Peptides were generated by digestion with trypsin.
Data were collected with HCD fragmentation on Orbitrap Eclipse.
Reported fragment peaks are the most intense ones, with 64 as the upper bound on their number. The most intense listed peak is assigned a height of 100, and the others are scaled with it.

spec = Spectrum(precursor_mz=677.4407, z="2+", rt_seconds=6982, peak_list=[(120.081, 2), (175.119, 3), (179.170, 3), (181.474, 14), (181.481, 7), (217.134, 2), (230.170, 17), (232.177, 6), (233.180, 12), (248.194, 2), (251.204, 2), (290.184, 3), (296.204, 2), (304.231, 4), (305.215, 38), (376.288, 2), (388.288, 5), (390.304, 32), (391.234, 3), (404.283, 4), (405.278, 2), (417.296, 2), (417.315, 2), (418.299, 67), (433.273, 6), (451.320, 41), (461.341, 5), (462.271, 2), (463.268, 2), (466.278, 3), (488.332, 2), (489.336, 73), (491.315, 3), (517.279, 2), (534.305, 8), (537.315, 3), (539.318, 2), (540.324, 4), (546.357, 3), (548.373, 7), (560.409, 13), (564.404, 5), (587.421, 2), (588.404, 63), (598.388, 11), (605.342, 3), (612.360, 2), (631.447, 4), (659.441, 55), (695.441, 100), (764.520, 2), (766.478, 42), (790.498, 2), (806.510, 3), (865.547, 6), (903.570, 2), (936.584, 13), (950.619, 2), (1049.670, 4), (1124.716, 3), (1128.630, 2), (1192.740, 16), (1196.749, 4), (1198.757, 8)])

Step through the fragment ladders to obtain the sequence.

The precursor ion at m/z 677.4407 carries charge 2+, so its neutral mass is 1352.867 Da.

y ladder as read from the C-terminus, with water plus a proton (19.018) as the base:
y1 451.320: +432.302 = K(+304.21)
y2 598.388: +147.068 = F
y3 695.441: +97.053 = P
y4 766.478: +71.037 = A
y5 865.547: +99.069 = V
y6 936.584: +71.037 = A
Remainder from the last y ion to MH+: 417.29 = L/I with the terminal +304.21

b series, read from the N-terminus, beginning at a proton (1.007):
b1 418.299: +417.292 = L/I with the terminal +304.21
b2 489.336: +71.037 = A
b3 588.404: +99.068 = V
b4 659.441: +71.037 = A
b6 903.570: +244.129 = tentatively F + P, or L/I + M, order unknown
Subtracting water and the last b ion from MH+: 432.29 = K(+304.21)

The peptide in the match is (tmtpro)-IAVAPFK(tmtpro), at 1352.868 Da by calculation. The masses do not tell L from I, so that choice is not read from the ladders.

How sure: 99%
Interpreted peaks: 695.441 [y3], 489.336 [b2], 418.299 [b1], 588.404 [b3], 659.441 [b4], 766.478 [y4], 451.320 [y1], 305.215 [whole tag], 390.304 [a1], 936.584 [y6], 560.409 [a3], 598.388 [y2], 865.547 [y5], 433.273 [y5++], 461.341 [a2], 631.447 [a4], 903.570 [b6], 120.081 [imm F]